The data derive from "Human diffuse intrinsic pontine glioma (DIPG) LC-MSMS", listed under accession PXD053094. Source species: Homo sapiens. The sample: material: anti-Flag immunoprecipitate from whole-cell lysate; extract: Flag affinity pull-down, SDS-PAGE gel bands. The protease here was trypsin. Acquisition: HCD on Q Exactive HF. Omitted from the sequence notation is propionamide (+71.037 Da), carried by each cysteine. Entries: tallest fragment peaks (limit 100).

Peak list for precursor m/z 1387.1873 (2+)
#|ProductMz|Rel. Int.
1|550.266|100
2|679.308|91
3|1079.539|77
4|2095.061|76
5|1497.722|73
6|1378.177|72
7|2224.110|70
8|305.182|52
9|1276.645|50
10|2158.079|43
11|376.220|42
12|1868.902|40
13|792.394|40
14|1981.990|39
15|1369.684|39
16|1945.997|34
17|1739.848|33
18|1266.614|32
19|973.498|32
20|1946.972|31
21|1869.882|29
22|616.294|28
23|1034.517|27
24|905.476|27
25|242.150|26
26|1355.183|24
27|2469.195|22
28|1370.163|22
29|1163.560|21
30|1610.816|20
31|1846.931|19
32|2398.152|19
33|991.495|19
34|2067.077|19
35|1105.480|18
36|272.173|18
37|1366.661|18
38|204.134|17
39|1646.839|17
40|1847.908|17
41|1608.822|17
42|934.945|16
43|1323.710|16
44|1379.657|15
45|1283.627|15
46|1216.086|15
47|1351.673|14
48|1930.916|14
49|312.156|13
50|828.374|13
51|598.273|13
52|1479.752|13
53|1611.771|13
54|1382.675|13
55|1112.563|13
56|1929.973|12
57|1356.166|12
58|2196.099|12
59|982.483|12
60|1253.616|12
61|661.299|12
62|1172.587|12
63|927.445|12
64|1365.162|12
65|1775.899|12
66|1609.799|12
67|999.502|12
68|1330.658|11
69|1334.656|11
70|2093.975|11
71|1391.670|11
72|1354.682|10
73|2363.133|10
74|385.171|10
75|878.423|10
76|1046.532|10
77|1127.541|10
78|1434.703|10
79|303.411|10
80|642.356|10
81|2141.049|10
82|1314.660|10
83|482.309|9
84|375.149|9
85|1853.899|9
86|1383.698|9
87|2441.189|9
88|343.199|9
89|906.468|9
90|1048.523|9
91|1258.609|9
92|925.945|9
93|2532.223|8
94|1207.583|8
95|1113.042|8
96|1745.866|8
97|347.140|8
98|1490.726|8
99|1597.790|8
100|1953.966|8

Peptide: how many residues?
It has 25 residues.

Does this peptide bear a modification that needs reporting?
No, none.

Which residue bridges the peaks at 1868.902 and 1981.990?
Peak-to-peak difference 113.088; matches leucine or isoleucine (L/I), residue mass 113.084.

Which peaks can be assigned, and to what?
* 550.266 = y5
* 679.308 = y6
* 1079.539 = y19^2
* 2095.061 = b19
* 1497.722 = b14
* 1378.177 = prec-H2O^2
* 2224.110 = b20
* 305.182 = y3
* 1276.645 = y11
* 2158.079 = y19
* 376.220 = y4
* 1868.902 = b17
* 792.394 = y7
* 1981.990 = b18
* 1945.997 = y17
* 1739.848 = b16
* 1266.614 = y23^2
* 973.498 = y17^2
* 616.294 = b6
* 1034.517 = y9
* 905.476 = y8
* 242.150 = b2
* 2469.195 = b22
* 1163.560 = y10
* 1610.816 = b15
* 1846.931 = y16
* 2398.152 = b21
* 991.495 = b18^2
* 2067.077 = a19
* 204.134 = y2
* 1646.839 = y14
* 934.945 = b17^2
* 1283.627 = b12
* 1216.086 = y22^2
* 312.156 = int(PDV)
* 828.374 = b8
* 1382.675 = b13
* 1112.563 = b20^2
* 2196.099 = a20
* 982.483 = b18-H2O^2
* 661.299 = y6-H2O
* 1172.587 = y21^2
* 927.445 = b9
* 1775.899 = y15
* 1330.658 = y24^2
* 1391.670 = y12
* 1127.541 = b11
* 2141.049 = y19-NH3
* 375.149 = int(TSGE)
* 2441.189 = a22
* 343.199 = b3
* 925.945 = b17-H2O^2
* 2532.223 = y23
* 1207.583 = y22-NH3^2
* 347.140 = int(CAT)
* 1490.726 = y13

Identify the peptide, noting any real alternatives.
IQTSGEPDVAERVDLEELIECATGK
Match confidence: confident, 99%
Lower-ranked matches: none found

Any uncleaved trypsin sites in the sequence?
1, namely after R12.

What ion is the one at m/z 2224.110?
The annotation at m/z 2224.110 is b20, which stands for the first 20 residues (IQTSGEPDVAERVDLEELIE), charge 1+.

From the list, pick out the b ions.
b2, b3, b6, b8, b9, b11, b12, b13, b14, b15, b16, b17, b18, b19, b20, b21 and b22.